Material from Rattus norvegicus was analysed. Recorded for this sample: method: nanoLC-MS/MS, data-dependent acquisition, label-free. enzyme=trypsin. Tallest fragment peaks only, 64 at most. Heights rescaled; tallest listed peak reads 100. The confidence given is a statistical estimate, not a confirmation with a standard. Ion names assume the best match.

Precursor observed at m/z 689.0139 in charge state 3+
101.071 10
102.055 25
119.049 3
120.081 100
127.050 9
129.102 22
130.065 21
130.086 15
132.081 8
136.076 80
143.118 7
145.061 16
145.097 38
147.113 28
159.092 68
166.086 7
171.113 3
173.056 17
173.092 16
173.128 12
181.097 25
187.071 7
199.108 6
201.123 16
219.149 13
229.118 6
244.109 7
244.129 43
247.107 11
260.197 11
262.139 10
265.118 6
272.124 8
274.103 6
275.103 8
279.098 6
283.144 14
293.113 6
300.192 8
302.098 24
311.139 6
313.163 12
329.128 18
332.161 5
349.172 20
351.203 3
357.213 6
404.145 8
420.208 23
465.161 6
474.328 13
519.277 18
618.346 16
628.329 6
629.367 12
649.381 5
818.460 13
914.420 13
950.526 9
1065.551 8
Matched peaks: 120.081 (immonium F), 159.092 (immonium W), 244.129 (a2), 147.113 (y1), 420.208 (y4), 129.102 (y1-H2O), 349.172 (y3), 519.277 (y5), 173.056 (b1), 201.123 (int(SI)), 145.061 (a1), 618.346 (y6), 130.086 (y1-NH3), 914.420 (b8), 818.460 (y8), 173.128 (int(SI-CO)), 262.139 (y2), 300.192 (int(SIV)), 272.124 (b2), 143.118 (int(VA-CO)), 166.086 (y3-H2O(2+)), 274.103 (int(ASD)), 357.213 (y7-H2O(2+)), 628.329 (b5), 171.113 (int(VA))
Proposed peptide: [Carbamidomethyl]-DVDKLNGDWFSIVVASDK (probable, 85%); else another sequence or form (unlikely, 15%)
Formula: C92H141N23O31; Theoretical neutral mass: 2064.0164 Da; Precursor mass error: +1.7 ppm; Intensity explained: 52%; Cleavages seen: 11 of 17; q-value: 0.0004; Precursor neutral mass: 2064.020 Da; Residues whose order the peaks leave open: D3-L5, N6-D8, W9-F10, S11-I12